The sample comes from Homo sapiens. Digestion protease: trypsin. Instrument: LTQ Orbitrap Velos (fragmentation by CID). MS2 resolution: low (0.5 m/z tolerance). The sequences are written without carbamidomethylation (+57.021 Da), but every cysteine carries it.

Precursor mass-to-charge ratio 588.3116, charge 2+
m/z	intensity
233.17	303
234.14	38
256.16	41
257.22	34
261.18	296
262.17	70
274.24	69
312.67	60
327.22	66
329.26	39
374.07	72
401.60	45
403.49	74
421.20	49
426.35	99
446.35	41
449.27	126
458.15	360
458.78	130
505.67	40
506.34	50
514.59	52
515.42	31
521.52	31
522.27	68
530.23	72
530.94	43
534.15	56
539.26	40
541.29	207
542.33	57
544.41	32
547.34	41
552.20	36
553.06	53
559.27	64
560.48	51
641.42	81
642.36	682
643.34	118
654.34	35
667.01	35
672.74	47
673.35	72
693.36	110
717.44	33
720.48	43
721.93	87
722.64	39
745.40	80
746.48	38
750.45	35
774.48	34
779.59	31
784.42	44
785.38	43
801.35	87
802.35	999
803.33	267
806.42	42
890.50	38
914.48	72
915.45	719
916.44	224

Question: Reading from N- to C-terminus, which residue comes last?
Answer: Arginine, i.e. R.

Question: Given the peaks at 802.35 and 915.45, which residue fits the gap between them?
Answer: The observed gap, 113.10, agrees with the residue mass of leucine or isoleucine (L/I), 113.08.

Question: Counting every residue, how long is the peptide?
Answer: Length: 10 residues.

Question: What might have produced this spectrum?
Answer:
1) FLICTDVAAR[+10.0083] (high)

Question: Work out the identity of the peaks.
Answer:
y7: 802.35
y8: 915.45
y6: 642.36
y8++: 458.15
a2: 233.17
b2: 261.18
y7 M+1: 803.33
y8 M+1: 916.44
y5: 541.29
y8-H2O++: 449.27
y6 M+1: 643.34
y4: 426.35
y3: 327.22
y5 M+1: 542.33
y7-H2O: 784.42
y2: 256.16
b6: 750.45